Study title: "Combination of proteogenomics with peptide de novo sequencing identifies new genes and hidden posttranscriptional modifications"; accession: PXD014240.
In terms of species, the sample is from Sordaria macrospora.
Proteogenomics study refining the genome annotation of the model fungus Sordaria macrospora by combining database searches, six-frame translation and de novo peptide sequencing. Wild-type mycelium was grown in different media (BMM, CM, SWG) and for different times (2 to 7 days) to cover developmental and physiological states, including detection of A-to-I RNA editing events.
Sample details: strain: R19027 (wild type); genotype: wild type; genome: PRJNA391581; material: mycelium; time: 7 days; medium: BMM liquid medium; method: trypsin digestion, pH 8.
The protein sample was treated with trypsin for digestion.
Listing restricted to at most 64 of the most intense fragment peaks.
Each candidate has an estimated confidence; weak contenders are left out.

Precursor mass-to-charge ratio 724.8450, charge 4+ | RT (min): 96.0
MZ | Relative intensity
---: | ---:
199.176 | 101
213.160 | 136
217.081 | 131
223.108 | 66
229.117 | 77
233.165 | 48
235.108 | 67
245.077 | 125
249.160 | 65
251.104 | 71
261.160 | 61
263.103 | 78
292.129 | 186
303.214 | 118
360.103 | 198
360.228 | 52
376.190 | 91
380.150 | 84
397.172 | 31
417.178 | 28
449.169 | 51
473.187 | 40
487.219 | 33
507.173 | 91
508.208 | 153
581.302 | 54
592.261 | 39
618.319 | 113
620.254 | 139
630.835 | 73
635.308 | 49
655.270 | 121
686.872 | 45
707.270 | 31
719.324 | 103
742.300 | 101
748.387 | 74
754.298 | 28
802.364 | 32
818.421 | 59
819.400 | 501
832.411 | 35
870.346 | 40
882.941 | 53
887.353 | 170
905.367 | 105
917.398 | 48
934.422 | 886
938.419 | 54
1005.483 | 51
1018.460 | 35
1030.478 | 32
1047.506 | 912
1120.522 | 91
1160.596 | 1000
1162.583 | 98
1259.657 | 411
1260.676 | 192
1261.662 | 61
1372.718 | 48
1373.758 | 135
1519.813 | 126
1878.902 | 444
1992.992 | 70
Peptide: TDYQFSYIDEDFLVLIDSNGEEKR
Confidence in the match: high, 99%
Alternative assignments: none
Modifications: none
Formula: C129H190N30O46
Share of listed intensity explained: 79%
Bond coverage: 16 of 23
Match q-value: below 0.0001
Source protein: Eukaryotic translation initiation factor 5A (SMACR_01714, A0A8S9A1U8)
Residues: 94-117
Order not shown by the fragments: T1-D2, D9-D11, S18-N19, G20-E22, K23-R24
Peaks accounted for: y10+ (1160.596), y9+ (1047.506), y8+ (934.422), y7+ (819.400), y16+ (1878.902), y11+ (1259.657), internal-DED (360.103), internal-YQ (292.129), b7-H2O+ (887.353), b4+ (508.208), internal-LV (213.160), b2+ (217.081), y13+ (1519.813), internal-DE (245.077), b5+ (655.270), y2+ (303.214), y5+ (618.319), b7+ (905.367), b6+ (742.300), internal-DFL (376.190), internal-DEDF (507.173), b3+ (380.150), internal-DF (263.103), internal-ID (229.117), internal-SY (251.104), internal-FS (235.108), internal-SY-CO (223.108), internal-FL (261.160), internal-FLV (360.228), y8-NH3+ (917.398), internal-FL-CO (233.165), y12++ (686.872), internal-IDED (473.187), b8+ (1018.460), y9-NH3+ (1030.478), y7-NH3+ (802.364)